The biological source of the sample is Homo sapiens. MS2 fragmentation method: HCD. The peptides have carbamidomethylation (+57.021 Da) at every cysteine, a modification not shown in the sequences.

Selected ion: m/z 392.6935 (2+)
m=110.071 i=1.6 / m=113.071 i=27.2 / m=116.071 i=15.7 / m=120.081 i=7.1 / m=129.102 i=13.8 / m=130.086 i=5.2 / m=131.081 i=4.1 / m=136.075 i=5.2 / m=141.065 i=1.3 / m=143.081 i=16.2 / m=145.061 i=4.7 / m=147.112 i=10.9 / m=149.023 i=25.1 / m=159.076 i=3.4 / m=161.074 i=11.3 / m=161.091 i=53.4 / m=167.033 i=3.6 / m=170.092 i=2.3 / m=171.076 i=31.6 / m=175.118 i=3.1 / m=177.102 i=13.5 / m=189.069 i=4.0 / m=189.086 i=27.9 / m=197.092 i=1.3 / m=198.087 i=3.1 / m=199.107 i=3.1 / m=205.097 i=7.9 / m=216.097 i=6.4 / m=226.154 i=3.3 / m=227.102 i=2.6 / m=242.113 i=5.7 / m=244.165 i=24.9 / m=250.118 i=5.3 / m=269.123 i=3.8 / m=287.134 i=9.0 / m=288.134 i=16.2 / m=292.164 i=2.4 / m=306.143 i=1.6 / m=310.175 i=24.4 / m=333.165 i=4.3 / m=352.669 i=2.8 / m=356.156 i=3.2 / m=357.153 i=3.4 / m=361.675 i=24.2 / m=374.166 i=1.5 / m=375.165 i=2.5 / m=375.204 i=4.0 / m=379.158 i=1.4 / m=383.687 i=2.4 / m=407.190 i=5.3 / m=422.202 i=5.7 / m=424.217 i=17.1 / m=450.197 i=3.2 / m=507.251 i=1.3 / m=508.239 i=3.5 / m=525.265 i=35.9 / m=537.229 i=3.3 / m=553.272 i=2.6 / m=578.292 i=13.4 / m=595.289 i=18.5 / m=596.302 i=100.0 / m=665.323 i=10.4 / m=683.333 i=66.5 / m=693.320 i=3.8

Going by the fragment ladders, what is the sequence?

Precursor m/z 392.6935 at 2+ works out to 783.372 Da neutral mass.

y ions, from the C-terminus, starting at water plus a proton (19.018):
y1 147.112: +128.094 = K
y2 310.175: +163.063 = Y
y3 424.217: +114.042 = N
y4 525.265: +101.048 = T
y5 596.302: +71.037 = A
y6 683.333: +87.031 = S
Last y ion to whole peptide (MH+): 101.05 = T

TSATNYK is the matched peptide, and its calculated mass is 783.376 Da.

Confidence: near certain
Fragment matches: y1-H2O 129.102, y1-NH3 130.086, int. SA-CO 131.081, Y immonium 136.075, int. SA-H2O 141.065, y1 147.112, int. SA 159.076, a2 161.091, b2-H2O 171.076, b2 189.086, int. TN-H2O 198.087, int. TN 216.097, b3-H2O 242.113, int. ATN-H2O 269.123, int. ATN 287.134, y2-H2O 292.164, y2 310.175, y6-H2O 2+ 333.165, int. SATN 374.166, int. TNY 379.158, prec-H2O 2+ 383.687, y3-NH3 407.190, y3 424.217, int. ATNY 450.197, y4-H2O 507.251, y4-NH3 508.239, y4 525.265, y5-H2O 578.292, y5 596.302, y6-H2O 665.323, y6 683.333